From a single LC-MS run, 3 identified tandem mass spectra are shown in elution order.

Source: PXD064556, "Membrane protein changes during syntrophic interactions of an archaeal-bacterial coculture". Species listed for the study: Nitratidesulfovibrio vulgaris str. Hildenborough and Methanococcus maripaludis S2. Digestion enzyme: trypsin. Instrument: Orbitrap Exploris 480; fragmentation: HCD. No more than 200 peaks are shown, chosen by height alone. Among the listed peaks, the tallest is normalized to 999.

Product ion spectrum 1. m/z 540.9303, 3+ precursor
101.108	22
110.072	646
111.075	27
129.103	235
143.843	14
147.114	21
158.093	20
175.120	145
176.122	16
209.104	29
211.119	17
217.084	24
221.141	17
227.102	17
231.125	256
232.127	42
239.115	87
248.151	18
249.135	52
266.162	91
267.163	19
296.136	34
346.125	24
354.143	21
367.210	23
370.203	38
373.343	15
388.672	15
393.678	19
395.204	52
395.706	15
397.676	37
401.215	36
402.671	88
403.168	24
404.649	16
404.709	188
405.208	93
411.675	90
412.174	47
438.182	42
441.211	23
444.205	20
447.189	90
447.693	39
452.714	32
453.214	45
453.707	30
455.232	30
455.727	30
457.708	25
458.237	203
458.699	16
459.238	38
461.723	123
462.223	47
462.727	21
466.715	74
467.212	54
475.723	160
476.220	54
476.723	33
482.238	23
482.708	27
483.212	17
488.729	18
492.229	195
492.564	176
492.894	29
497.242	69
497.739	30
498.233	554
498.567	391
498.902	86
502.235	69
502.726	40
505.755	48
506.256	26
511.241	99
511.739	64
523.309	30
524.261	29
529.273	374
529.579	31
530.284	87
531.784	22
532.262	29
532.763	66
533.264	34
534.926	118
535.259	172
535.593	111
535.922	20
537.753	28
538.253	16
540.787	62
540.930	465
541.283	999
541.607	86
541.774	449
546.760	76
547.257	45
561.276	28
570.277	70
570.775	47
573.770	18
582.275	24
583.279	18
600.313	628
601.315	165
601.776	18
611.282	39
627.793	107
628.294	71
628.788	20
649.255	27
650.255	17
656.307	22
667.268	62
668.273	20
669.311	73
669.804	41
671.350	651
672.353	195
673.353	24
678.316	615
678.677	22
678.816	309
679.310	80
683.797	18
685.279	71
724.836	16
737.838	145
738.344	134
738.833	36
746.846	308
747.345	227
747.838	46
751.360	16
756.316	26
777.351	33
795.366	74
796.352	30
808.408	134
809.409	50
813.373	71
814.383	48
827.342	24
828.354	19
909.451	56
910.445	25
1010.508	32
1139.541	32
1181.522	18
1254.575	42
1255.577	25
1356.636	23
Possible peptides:
1. KHTDETTHAAAGPER (confident, 99%)
Ions assigned: 175.120 (y1), 401.215 (y3), 458.237 (y4), 529.273 (y5), 600.313 (y6), 671.350 (y7), 808.408 (y8), 404.709 (y8(2+)), 909.451 (y9), 455.232 (y9(2+)), 1010.508 (y10), 505.755 (y10(2+)), 1139.541 (y11), 570.277 (y11(2+)), 1254.575 (y12), 627.793 (y12(2+)), 678.316 (y13(2+)), 746.846 (y14(2+)), 498.233 (y14(3+)), 266.162 (b2), 367.210 (b3), 482.238 (b4), 611.282 (b5), 813.373 (b7), 475.723 (b8(2+)), 511.241 (b9(2+)), 546.760 (b10(2+)), 582.275 (b11(2+)), 158.093 (y1-NH3), 441.211 (y4-NH3), 497.242 (y10-NH3(2+)), 561.276 (y11-H2O(2+)), 669.311 (y13-H2O(2+)), 669.804 (y13-NH3(2+)), 737.838 (y14-H2O(2+)), 248.151 (b2-H2O), 249.135 (b2-NH3), 795.366 (b7-H2O), 796.352 (b7-NH3), 466.715 (b8-H2O(2+)), 502.235 (b9-H2O(2+)), 502.726 (b9-NH3(2+)), 537.753 (b10-H2O(2+)), 573.770 (b11-NH3(2+)), 101.108 (a1), 534.926 (parent-H2O(3+)), 535.259 (parent-NH3(3+)), 540.930 (parent(3+)), 209.104 (internal HA), 211.119 (internal HT-CO), 217.084 (internal TD), 227.102 (internal PE), 239.115 (internal HT), 346.125 (internal TDE), 354.143 (internal HTD), 110.072 (immonium H), 111.075 (immonium H+i), 176.122 (y1+i), 267.163 (b2+i), 405.208 (y8(2+)+i), 459.238 (y4+i), 476.220 (b8(2+)+i), 476.723 (b8(2+)+2i), 497.739 (y10-NH3(2+)+i), 498.567 (y14(3+)+i), 498.902 (y14(3+)+2i), 506.256 (y10(2+)+i), 511.739 (b9(2+)+i), 535.593 (parent-NH3(3+)+i), 535.922 (parent-NH3(3+)+2i), 538.253 (b10-H2O(2+)+i), 547.257 (b10(2+)+i), 570.775 (y11(2+)+i), 601.315 (y6+i), 628.294 (y12(2+)+i), 672.353 (y7+i), 673.353 (y7+2i), 678.816 (y13(2+)+i), 738.344 (y14-H2O(2+)+i), 747.345 (y14(2+)+i), 809.409 (y8+i), 814.383 (b7+i), 1255.577 (y12+i)

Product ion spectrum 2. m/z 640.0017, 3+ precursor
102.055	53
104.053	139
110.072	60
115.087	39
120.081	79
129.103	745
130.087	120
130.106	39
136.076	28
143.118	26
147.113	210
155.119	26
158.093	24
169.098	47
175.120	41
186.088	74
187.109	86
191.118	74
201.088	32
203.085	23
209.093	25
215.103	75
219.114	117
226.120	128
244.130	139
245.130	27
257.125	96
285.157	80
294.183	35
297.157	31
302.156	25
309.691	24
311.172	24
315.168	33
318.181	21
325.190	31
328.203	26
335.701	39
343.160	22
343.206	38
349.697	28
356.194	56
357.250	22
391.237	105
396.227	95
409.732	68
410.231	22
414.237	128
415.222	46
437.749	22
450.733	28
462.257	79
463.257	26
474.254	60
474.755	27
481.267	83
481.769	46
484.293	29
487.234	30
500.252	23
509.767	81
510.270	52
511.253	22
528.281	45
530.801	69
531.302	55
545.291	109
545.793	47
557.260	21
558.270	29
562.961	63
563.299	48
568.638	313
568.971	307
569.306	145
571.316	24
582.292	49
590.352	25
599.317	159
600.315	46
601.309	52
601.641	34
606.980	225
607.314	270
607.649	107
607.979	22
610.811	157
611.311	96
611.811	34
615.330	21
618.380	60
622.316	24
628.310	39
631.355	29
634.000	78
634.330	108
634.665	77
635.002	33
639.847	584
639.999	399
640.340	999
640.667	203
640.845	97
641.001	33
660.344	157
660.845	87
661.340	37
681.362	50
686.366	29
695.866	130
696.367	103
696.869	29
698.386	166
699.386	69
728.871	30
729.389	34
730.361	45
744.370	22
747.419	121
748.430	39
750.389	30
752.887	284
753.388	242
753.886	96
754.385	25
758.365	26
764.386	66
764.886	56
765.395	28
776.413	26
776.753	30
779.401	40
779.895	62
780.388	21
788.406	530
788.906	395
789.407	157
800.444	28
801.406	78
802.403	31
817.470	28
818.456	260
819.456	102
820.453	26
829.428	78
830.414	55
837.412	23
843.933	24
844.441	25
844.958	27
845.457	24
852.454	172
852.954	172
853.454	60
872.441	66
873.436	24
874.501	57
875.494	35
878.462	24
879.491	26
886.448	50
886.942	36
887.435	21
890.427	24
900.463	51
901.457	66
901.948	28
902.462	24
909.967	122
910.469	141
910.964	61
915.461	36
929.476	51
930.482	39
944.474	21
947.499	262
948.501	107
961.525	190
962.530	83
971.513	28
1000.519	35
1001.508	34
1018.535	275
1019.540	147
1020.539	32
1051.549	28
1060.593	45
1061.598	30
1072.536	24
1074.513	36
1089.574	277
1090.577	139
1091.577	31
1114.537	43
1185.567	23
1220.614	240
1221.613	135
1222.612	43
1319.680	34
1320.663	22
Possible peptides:
1. VDKANAVMAAEAERAPFK (confident, 99%)
Ions assigned: 147.113 (y1), 294.183 (y2), 391.237 (y3), 618.380 (y5), 309.691 (y5(2+)), 747.419 (y6), 818.456 (y7), 409.732 (y7(2+)), 947.499 (y8), 474.254 (y8(2+)), 1018.535 (y9), 509.767 (y9(2+)), 1089.574 (y10), 545.291 (y10(2+)), 1220.614 (y11), 610.811 (y11(2+)), 1319.680 (y12), 660.344 (y12(2+)), 695.866 (y13(2+)), 752.887 (y14(2+)), 788.406 (y15(2+)), 852.454 (y16(2+)), 568.638 (y16(3+)), 909.967 (y17(2+)), 606.980 (y17(3+)), 215.103 (b2), 414.237 (b4), 528.281 (b5), 599.317 (b6), 698.386 (b7), 349.697 (b7(2+)), 829.428 (b8), 415.222 (b8(2+)), 900.463 (b9), 450.733 (b9(2+)), 728.871 (b14(2+)), 764.386 (b15(2+)), 886.448 (b17(2+)), 129.103 (y1-H2O), 130.087 (y1-NH3), 800.444 (y7-H2O), 1000.519 (y9-H2O), 1001.508 (y9-NH3), 744.370 (y14-NH3(2+)), 779.401 (y15-H2O(2+)), 779.895 (y15-NH3(2+)), 843.933 (y16-NH3(2+)), 901.457 (y17-NH3(2+)), 325.190 (b3-H2O), 396.227 (b4-H2O), 511.253 (b5-NH3), 582.292 (b6-NH3), 681.362 (b7-NH3), 187.109 (a2), 634.000 (parent-H2O(3+)), 634.330 (parent-NH3(3+)), 639.999 (parent(3+)), 158.093 (internal AN-CO), 169.098 (internal AP), 186.088 (internal AN), 201.088 (internal AE), 203.085 (internal MA), 244.130 (internal DK), 245.130 (internal PF), 257.125 (internal ANA), 285.157 (internal NAV), 302.156 (internal AVM), 315.168 (internal DKA), 356.194 (internal ANAV), 102.055 (immonium E), 104.053 (immonium M), 120.081 (immonium F), 130.106 (y1-H2O+i), 410.231 (y7(2+)+i), 474.755 (y8(2+)+i), 510.270 (y9(2+)+i), 545.793 (y10(2+)+i), 568.971 (y16(3+)+i), 569.306 (y16(3+)+2i), 600.315 (b6+i), 607.314 (y17(3+)+i), 607.649 (y17(3+)+2i), 607.979 (y17(3+)+3i), 611.311 (y11(2+)+i), 611.811 (y11(2+)+2i), 634.665 (parent-NH3(3+)+i), 635.002 (parent-NH3(3+)+2i), 660.845 (y12(2+)+i), 696.367 (y13(2+)+i), 696.869 (y13(2+)+2i), 699.386 (b7+i), 753.388 (y14(2+)+i), 753.886 (y14(2+)+2i), 754.385 (y14(2+)+3i), 764.886 (b15(2+)+i), 788.906 (y15(2+)+i), 789.407 (y15(2+)+2i), 819.456 (y7+i), 820.453 (y7+2i), 844.441 (y16-NH3(2+)+i), 852.954 (y16(2+)+i), 853.454 (y16(2+)+2i), 886.942 (b17(2+)+i), 910.469 (y17(2+)+i), 910.964 (y17(2+)+2i), 948.501 (y8+i), 1019.540 (y9+i), 1020.539 (y9+2i), 1090.577 (y10+i), 1091.577 (y10+2i), 1221.613 (y11+i), 1222.612 (y11+2i)

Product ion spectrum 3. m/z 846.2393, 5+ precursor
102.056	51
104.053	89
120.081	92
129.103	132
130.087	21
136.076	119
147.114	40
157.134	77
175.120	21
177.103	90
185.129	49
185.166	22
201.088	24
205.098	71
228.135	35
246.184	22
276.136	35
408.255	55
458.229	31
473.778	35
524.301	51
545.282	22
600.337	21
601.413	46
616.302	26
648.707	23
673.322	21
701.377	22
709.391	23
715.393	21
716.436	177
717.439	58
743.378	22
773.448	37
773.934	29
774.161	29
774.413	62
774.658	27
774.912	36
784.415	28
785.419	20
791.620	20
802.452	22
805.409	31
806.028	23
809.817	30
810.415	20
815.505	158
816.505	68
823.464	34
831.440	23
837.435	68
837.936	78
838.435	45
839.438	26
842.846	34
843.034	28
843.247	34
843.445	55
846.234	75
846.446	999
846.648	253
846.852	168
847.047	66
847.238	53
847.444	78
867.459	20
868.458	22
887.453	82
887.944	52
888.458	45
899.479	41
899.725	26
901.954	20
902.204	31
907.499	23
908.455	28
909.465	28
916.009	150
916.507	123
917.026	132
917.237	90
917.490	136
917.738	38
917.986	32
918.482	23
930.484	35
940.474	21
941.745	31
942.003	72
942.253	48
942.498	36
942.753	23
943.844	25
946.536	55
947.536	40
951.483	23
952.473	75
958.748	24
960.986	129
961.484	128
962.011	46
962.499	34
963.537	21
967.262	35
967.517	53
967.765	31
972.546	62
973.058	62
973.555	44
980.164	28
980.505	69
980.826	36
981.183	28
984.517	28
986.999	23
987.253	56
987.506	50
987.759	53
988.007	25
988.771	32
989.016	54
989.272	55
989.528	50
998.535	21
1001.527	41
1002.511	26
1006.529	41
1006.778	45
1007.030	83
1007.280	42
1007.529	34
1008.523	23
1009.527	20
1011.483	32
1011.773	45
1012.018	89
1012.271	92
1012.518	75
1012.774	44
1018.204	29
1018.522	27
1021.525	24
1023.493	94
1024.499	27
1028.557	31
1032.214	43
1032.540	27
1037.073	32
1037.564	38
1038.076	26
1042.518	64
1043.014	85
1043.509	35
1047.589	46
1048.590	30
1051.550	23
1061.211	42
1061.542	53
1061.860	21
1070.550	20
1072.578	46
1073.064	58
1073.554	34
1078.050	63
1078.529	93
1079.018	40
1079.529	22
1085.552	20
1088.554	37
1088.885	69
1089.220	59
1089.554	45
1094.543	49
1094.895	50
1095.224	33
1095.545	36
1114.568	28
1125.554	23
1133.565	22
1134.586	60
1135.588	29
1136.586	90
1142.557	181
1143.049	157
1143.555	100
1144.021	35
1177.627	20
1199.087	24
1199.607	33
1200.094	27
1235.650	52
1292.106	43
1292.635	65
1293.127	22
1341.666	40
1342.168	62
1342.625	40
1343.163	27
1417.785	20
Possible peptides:
1. GFASTVASGKLDARPEGEFYAELGEVKGAIETMVDNLKVK (fairly confident, 90%)
Ions assigned: 147.114 (y1), 246.184 (y2), 601.413 (y5), 716.436 (y6), 815.505 (y7), 408.255 (y7(2+)), 946.536 (y8), 473.778 (y8(2+)), 1047.589 (y9), 524.301 (y9(2+)), 1417.785 (y13), 709.391 (y13(2+)), 773.448 (y14(2+)), 916.009 (y17(2+)), 972.546 (y18(2+)), 648.707 (y18(3+)), 1037.073 (y19(2+)), 1072.578 (y20(2+)), 715.393 (y20(3+)), 205.098 (b2), 276.136 (b3), 1134.586 (b12), 887.453 (b18(2+)), 960.986 (b19(2+)), 1042.518 (b20(2+)), 1078.050 (b21(2+)), 1142.557 (b22(2+)), 1199.087 (b23(2+)), 1292.106 (b25(2+)), 1341.666 (b26(2+)), 980.164 (b29(3+)), 1094.543 (b32(3+)), 129.103 (y1-H2O), 130.087 (y1-NH3), 907.499 (y17-NH3(2+)), 963.537 (y18-H2O(2+)), 1028.557 (y19-NH3(2+)), 545.282 (b6-H2O), 616.302 (b7-H2O), 952.473 (b19-NH3(2+)), 1133.565 (b22-H2O(2+)), 177.103 (a2), 842.846 (parent-NH3(5+)), 157.134 (internal AI-CO), 185.129 (internal AI), 201.088 (internal AE), 228.135 (internal NL), 102.056 (immonium E), 104.053 (immonium M), 120.081 (immonium F), 136.076 (immonium Y), 717.439 (y6+i), 816.505 (y7+i), 916.507 (y17(2+)+i), 947.536 (y8+i), 961.484 (b19(2+)+i), 980.505 (b29(3+)+i), 1043.014 (b20(2+)+i), 1043.509 (b20(2+)+2i), 1048.590 (y9+i), 1135.588 (b12+i), 1143.049 (b22(2+)+i), 1143.555 (b22(2+)+2i), 1342.168 (b26(2+)+i)